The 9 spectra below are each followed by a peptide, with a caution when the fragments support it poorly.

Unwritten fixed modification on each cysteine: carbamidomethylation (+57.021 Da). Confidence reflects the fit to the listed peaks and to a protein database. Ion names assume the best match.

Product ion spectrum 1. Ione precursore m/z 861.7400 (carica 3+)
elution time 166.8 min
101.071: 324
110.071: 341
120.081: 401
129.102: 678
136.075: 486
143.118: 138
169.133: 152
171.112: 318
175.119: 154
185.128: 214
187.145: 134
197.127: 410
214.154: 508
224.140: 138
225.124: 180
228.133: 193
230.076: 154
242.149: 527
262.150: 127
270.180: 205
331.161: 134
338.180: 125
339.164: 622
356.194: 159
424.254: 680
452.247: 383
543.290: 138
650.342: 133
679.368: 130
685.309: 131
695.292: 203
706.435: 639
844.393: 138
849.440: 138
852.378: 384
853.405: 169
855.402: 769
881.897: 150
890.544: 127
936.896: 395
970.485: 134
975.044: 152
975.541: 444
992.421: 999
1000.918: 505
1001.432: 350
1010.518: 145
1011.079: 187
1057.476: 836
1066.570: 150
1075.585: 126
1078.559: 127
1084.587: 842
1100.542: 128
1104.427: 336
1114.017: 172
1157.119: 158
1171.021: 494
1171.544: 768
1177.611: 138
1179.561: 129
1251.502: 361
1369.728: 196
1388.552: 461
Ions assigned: 101.07 [a1], 110.07 [imm H], 120.08 [imm F], 136.08 [imm Y], 143.12 [internal AV-CO], 171.11 [internal AV], 175.12 [y1], 214.15 [a2], 224.14 [b2-H2O], 225.12 [b2-NH3], 228.13 [internal LN], 242.15 [b2], 262.15 [y2], 338.18 [b3-H2O], 339.16 [b3-NH3], 356.19 [b3], 452.25 [b4-NH3], 855.40 [p-H2O^3+], 936.90 [y15^2+], 992.42 [y16-NH3^2+], 1000.92 [y16^2+], 1057.48 [y17^2+], 1078.56 [b10-NH3], 1104.43 [y8], 1114.02 [y18^2+], 1171.02 [y19^2+], 1177.61 [b11-NH3], 1251.50 [y9], 1388.55 [y10]
Sequence: QLNIIQNAEAVHFFCNYEESR as its M+1 isotope
Reliability: probable
PTMs: only the fixed ones
Protein: 4-aminobutyrate aminotransferase, mitochondrial (ABAT, P80404)

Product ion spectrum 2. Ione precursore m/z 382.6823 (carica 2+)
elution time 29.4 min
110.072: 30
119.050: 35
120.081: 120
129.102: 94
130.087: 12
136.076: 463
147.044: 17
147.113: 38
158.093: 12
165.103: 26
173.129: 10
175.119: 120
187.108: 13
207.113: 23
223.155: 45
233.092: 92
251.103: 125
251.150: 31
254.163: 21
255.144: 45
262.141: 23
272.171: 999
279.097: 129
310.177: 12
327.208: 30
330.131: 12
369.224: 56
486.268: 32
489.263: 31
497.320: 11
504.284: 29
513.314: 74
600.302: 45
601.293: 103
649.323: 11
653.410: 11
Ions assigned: 136.08 [imm Y], 158.09 [y1-NH3], 175.12 [y1], 251.10 [a2], 254.16 [y2-H2O], 255.14 [y2-NH3], 272.17 [y2], 279.10 [b2], 330.13 [internal DVD], 486.27 [y4], 601.29 [y5]
Sequence: YDVDPR
Reliability: probable
PTMs: none
Precursor mass error: -0.0 ppm
Protein: Actin-related protein 3B (ACTR3B, Q9P1U1)

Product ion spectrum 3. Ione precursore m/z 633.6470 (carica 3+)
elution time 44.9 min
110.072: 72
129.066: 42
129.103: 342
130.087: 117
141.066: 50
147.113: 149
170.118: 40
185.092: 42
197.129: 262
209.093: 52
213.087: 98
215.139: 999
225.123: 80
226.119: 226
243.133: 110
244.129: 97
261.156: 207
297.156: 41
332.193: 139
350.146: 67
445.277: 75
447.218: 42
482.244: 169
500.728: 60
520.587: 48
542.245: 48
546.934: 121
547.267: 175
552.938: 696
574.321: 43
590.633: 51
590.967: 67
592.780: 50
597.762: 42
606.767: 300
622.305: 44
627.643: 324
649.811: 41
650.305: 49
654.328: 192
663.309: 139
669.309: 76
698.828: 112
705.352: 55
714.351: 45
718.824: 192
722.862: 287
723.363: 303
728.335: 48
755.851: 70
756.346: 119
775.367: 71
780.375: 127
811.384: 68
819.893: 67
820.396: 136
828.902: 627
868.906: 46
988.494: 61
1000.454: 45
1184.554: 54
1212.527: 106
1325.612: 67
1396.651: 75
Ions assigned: 110.07 [imm H], 129.10 [y1-H2O], 130.09 [y1-NH3], 147.11 [y1], 185.09 [internal PD-CO], 213.09 [internal PD], 215.14 [a2], 225.12 [b2-H2O], 243.13 [b2], 244.13 [y2-NH3], 261.16 [y2], 332.19 [y3], 350.15 [internal PDH], 445.28 [y4], 447.22 [b7-H2O^2+], 520.59 [y12^3+], 552.94 [y13^3+], 574.32 [y5], 590.63 [y14^3+], 590.97 [y14^3+ isotope], 627.64 [p-H2O^3+], 654.33 [y10^2+], 663.31 [b10^2+], 669.31 [internal PDHYR], 714.35 [y11-NH3^2+], 718.82 [b11-H2O^2+], 722.86 [y11^2+], 723.36 [y11^2+ isotope], 775.37 [b12-H2O^2+], 780.38 [y12^2+], 811.38 [b13-NH3^2+], 819.89 [b13^2+], 820.40 [y13-NH3^2+], 828.90 [y13^2+], 988.49 [y8], 1325.61 [b10]
Sequence: ELPDHYRPWMEIANK
Reliability: secure
PTMs: none
Precursor mass error: +2.5 ppm
Protein: Indoleamine 2,3-dioxygenase 2 (IDO2, Q6ZQW0)

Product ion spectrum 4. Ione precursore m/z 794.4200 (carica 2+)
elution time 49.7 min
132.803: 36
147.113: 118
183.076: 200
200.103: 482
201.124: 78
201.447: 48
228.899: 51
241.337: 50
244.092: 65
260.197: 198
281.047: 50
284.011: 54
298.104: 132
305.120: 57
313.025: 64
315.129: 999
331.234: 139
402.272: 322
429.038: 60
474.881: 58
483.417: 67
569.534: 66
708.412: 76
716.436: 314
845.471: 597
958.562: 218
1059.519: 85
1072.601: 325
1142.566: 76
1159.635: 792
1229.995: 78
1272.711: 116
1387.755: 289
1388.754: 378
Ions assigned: 147.11 [y1], 183.08 [b2-NH3], 200.10 [b2], 201.12 [internal LS], 244.09 [internal QD], 260.20 [y2], 298.10 [b3-NH3], 315.13 [b3], 331.23 [y3], 402.27 [y4], 716.44 [y7], 845.47 [y8], 958.56 [y9], 1072.60 [y10], 1159.64 [y11], 1272.71 [y12], 1387.76 [y13], 1388.75 [y13 isotope]
Sequence: AQDLSNLENTVAALK as its M+1 isotope
Reliability: probable
PTMs: none
Protein: Leucine zipper transcription factor-like protein 1 (LZTFL1, Q9NQ48)

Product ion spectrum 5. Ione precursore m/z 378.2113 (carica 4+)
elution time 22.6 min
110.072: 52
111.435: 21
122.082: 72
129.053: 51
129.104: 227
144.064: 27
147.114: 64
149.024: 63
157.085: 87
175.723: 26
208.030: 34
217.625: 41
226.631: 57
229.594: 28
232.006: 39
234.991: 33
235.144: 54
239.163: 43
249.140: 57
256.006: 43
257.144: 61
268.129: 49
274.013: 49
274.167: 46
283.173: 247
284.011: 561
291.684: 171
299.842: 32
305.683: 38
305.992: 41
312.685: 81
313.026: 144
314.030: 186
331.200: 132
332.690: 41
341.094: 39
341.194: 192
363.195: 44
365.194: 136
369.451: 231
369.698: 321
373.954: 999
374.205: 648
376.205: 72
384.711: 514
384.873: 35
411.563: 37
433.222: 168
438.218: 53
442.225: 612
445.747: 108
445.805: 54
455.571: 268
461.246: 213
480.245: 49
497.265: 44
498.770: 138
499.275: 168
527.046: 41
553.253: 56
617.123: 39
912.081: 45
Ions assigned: 110.07 [imm H], 129.10 [b2^2+], 147.11 [y1], 235.14 [y4-H2O^2+], 249.14 [b4-NH3^2+], 305.68 [b5-NH3^2+], 312.69 [y5^2+], 331.20 [y3], 341.19 [y6^2+], 363.20 [b6-NH3^2+], 373.95 [p-NH3^4+], 374.21 [p-NH3^4+ isotope], 376.21 [y7-NH3^2+], 384.71 [y7^2+], 433.22 [y8-H2O^2+], 442.23 [y8^2+], 461.25 [y12^3+], 498.77 [y9^2+], 499.28 [y9^2+ isotope]
Sequence: KKEQLDSGHRPSK
Reliability: secure
PTMs: none
Precursor mass error: +6.7 ppm
Protein: Reticulophagy regulator 1 (RETREG1, Q9H6L5)

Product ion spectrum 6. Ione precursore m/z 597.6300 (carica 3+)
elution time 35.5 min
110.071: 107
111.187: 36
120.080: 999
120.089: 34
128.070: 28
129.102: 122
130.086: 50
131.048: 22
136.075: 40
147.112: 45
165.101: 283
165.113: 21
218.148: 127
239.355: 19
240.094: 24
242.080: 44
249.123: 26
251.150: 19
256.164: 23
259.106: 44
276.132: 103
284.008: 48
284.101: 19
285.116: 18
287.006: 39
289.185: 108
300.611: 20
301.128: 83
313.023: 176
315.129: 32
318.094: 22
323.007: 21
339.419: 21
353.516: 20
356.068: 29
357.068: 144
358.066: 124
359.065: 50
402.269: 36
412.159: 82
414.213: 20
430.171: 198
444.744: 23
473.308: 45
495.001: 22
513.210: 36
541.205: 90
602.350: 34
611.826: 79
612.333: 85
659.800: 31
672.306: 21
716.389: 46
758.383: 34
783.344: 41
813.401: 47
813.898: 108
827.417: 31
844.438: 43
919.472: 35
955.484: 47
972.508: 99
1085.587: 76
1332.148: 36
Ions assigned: 110.07 [imm H], 120.08 [imm F], 129.10 [y1-H2O], 130.09 [y1-NH3], 136.08 [imm Y], 147.11 [y1], 218.15 [y2], 251.15 [internal HI], 256.16 [internal ALA], 259.11 [b2-NH3], 276.13 [b2], 289.19 [y3], 301.13 [internal YH], 315.13 [internal NEA], 402.27 [y4], 412.16 [internal EYH-H2O], 414.21 [y8-NH3^2+], 430.17 [internal EYH], 473.31 [y5], 602.35 [y6], 611.83 [y11^2+], 612.33 [y11^2+ isotope], 716.39 [y7], 813.40 [y14-NH3^2+], 813.90 [y14-NH3^2+ isotope], 827.42 [y8-NH3], 955.48 [y9-NH3], 972.51 [y9], 1085.59 [y10]
Sequence: FQEYHIQQNEALAAK as its M+1 isotope
Reliability: probable
PTMs: none
Protein: Mitochondrial import inner membrane translocase subunit Tim9 (TIMM9, Q9Y5J7)

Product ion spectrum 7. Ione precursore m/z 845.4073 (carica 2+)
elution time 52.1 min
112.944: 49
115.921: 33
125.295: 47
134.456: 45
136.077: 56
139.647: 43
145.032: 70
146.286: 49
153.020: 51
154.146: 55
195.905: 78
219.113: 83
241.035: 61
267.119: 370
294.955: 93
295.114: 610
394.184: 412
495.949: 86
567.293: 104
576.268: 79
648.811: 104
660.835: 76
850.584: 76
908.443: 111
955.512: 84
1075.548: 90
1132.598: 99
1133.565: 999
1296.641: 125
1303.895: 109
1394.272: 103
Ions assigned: 136.08 [imm Y], 267.12 [a2], 295.11 [b2], 394.18 [b3], 567.29 [y10^2+], 648.81 [y11^2+], 908.44 [y8], 1133.57 [y10], 1296.64 [y11]
Sequence: YMVYPQTFALN[Deamidated]ADR
Reliability: favoured
Next best: YMVYPQ[Deamidated]TFALNADR (outside chance)
Protein: Large ribosomal subunit protein mL65 (MRPS30, Q9NP92)

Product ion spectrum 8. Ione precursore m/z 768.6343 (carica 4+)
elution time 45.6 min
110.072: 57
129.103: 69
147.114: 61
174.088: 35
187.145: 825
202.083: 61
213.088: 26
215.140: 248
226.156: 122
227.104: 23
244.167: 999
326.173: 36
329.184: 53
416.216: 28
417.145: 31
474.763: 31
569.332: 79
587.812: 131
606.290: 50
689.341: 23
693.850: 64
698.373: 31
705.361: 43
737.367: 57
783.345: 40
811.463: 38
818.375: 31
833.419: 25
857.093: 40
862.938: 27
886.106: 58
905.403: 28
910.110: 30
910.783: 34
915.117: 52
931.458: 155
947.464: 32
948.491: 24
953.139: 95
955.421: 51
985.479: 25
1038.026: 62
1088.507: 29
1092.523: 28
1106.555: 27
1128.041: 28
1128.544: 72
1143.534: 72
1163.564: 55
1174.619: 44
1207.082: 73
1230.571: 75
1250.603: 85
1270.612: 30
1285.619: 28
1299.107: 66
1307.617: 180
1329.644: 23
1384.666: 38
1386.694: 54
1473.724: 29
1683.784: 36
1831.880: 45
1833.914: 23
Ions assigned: 110.07 [imm H], 129.10 [y1-H2O], 147.11 [y1], 174.09 [internal NS-CO], 187.15 [a2], 202.08 [internal NS], 213.09 [internal PD], 215.14 [b2], 226.16 [y2-H2O], 227.10 [internal PE], 244.17 [y2], 326.17 [internal PID], 329.18 [b3], 416.22 [b4], 474.76 [y8^2+], 569.33 [y5], 587.81 [y10^2+], 606.29 [internal PEHLE], 693.85 [y12^2+], 698.37 [y6], 737.37 [y13^2+], 811.46 [y7], 833.42 [y22^3+], 857.09 [y23^3+], 886.11 [y24^3+], 915.12 [y25^3+], 953.14 [y26^3+], 1038.03 [y18^2+], 1106.56 [y19^2+], 1174.62 [y10], 1386.69 [y12], 1473.72 [y13]
Sequence: TLNSSAASQHPEYLVSPDPEHLEPIDPK
Reliability: secure
PTMs: none
Precursor mass error: +6.4 ppm
Protein: Nocturnin (NOCT, Q9UK39)

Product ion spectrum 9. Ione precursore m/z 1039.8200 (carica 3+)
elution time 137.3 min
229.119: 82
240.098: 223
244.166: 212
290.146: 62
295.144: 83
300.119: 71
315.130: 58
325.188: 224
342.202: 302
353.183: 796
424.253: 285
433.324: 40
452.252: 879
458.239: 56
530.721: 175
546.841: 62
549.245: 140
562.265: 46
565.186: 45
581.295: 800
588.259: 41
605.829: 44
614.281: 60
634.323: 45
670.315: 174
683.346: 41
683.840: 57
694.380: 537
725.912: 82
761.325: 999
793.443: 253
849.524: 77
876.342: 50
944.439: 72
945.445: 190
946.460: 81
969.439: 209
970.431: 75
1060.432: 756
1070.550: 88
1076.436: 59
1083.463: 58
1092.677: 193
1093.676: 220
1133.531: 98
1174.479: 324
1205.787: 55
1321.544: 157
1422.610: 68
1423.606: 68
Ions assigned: 229.12 [internal VE], 240.10 [b2-H2O], 290.15 [y2], 300.12 [internal PSD], 315.13 [internal QAD], 342.20 [internal LVE], 353.18 [b3-H2O], 452.25 [b4-H2O], 530.72 [y9^2+], 549.25 [y4], 581.30 [b5-H2O], 694.38 [b6-H2O], 761.33 [y6], 793.44 [b7-H2O], 1060.43 [y9], 1174.48 [y10], 1321.54 [y11]
Sequence: Q[Deamidated]QLVELVAEQADLEQTFNPSDPDCVDR
Reliability: favoured
Next best: QQLVELVAEQADLEQTFNPSDPDCVDR as its M+1 isotope (outside chance)
Protein: Apoptosis inhibitor 5 (API5, Q9BZZ5)

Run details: The sample under study is from Homo sapiens. The proteins had been digested by trypsin. Fragmentation | HCD.